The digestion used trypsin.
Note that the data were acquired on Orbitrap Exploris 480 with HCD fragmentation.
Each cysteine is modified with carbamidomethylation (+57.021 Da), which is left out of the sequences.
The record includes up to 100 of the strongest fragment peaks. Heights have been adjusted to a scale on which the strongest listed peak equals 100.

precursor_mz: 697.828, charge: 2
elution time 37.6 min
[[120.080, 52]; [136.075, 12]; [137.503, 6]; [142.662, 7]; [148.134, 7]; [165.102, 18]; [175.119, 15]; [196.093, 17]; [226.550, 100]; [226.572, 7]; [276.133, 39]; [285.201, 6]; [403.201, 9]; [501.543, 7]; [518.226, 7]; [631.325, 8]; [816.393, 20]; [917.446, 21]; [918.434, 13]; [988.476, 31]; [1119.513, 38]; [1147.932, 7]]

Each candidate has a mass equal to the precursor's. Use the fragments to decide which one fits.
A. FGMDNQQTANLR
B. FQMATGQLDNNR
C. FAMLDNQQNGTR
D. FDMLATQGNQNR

B; FQMATGQLDNNR. Count of matched b and y ions: 1 for A, 9 for B, 1 for C and 1 for D.

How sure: near certain, 99%
Peak labels: F immonium (120.080), b2 (276.133), y10 (1119.513), y9 (988.476), y8 (917.446), y7 (816.393), y1 (175.119), y3 (403.201), y5 (631.325), y4 (518.226)